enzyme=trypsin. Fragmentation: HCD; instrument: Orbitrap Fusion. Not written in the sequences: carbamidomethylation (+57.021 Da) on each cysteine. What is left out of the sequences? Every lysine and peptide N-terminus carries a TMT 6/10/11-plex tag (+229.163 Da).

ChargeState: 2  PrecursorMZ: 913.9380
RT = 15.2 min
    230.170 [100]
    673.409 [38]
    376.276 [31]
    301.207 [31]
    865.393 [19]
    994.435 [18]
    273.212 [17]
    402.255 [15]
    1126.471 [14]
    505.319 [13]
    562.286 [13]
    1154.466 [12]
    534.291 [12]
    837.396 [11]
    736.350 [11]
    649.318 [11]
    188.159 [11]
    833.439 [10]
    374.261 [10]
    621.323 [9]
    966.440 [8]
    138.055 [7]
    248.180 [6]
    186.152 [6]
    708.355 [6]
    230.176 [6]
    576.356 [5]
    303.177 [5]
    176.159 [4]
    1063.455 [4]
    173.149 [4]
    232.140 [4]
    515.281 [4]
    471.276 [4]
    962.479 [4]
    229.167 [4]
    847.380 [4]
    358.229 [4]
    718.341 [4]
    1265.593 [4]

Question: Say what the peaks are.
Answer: 376.276 y(1)+, 505.319 y(2)+, 576.356 y(3)+, 673.409 y(4)+, 833.439 y(5)+, 962.479 y(6)+, 1265.593 y(9)+, 301.207 b(1)+, 402.255 b(2)+, 562.286 b(3)+, 649.318 b(4)+, 736.350 b(5)+, 865.393 b(6)+, 994.435 b(7)+, 1154.466 b(8)+, 718.341 b(5)-H2O+, 847.380 b(6)-H2O+, 273.212 a(1)+, 374.261 a(2)+, 534.291 a(3)+, 621.323 a(4)+, 708.355 a(5)+, 837.396 a(6)+, 966.440 a(7)+, 1126.471 a(8)+, 230.170 cleaved tag

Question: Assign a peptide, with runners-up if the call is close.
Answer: ATCSSEECPAEK (0.99)

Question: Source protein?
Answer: Low-density lipoprotein receptor-related protein 8 (Lrp8, A6JYS8), residues 117 to 128.

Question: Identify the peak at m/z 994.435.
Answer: Ion: b(7)+. m/z: 994.435. Corresponds to the first 7 residues (ATCSSEE), charge 1+.

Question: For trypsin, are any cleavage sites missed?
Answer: None were missed.